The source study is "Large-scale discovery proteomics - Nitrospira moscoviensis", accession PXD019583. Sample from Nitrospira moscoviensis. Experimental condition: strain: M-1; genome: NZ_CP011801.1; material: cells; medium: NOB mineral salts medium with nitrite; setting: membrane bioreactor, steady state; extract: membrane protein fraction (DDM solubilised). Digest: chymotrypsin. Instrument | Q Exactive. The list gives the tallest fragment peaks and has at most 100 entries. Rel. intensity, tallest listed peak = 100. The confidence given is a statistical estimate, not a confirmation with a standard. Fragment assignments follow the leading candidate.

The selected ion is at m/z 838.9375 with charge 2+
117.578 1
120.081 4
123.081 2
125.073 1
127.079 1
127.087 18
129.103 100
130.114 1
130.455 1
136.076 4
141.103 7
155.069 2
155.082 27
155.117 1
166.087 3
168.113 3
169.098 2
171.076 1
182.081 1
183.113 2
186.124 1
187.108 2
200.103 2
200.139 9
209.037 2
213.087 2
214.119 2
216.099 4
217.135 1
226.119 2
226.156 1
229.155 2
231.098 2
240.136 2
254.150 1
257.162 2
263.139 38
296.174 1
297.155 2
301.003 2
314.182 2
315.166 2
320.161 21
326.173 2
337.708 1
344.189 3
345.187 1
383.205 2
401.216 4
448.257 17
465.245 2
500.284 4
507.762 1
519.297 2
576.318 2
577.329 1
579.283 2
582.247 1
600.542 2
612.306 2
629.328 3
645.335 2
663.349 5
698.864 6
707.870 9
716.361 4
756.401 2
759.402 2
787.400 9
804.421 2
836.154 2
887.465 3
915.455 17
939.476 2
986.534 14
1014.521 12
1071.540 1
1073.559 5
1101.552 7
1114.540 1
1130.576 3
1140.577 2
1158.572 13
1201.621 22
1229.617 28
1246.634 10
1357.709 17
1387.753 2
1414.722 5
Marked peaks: immonium F = 120.081, GP-CO internal = 127.087, GP internal = 155.082, y1 = 166.087, VS-H2O internal = 169.098, KG internal = 186.124, VS internal = 187.108, AQ internal = 200.103, AK internal = 200.139, b2-H2O = 213.087, SGA internal = 216.099, b2 = 231.098, GAK internal = 257.162, y2 = 263.139, QVS-H2O internal = 297.155, GAKG internal = 314.182, QVS internal = 315.166, y3 = 320.161, b3-H2O = 326.173, y4 = 448.257, b4 = 500.284, b9++ = 507.762, y5 = 519.297, y6 = 576.318, b5-NH3 = 612.306, b5 = 629.328, y7-H2O = 645.335, y7 = 663.349, b14-H2O++ = 698.864, b14++ = 707.870, b6 = 716.361, b15++ = 756.401, a7 = 759.402, b7 = 787.400, a8 = 887.465, b8 = 915.455, a9 = 986.534, b9 = 1014.521, a10 = 1073.559, b10 = 1101.552, a11 = 1130.576, b11-H2O = 1140.577, b11 = 1158.572, a12 = 1201.621, b12 = 1229.617, b13 = 1357.709, b14 = 1414.722
First choice: [Formyl]-TTLRESAQVSGAKGPF, 0.75 or T[Formyl]TLRESAQVSGAKGPF, 0.05 or TT[Formyl]LRESAQVSGAKGPF, 0.05
These differ only in where the modification sits.
Protein: Putative Vitamin B12 transporter BtuB (NITMOv2_1830, A0A0K2GBC1)
Protein positions: 185-200
Protein's organism: Nitrospira moscoviensis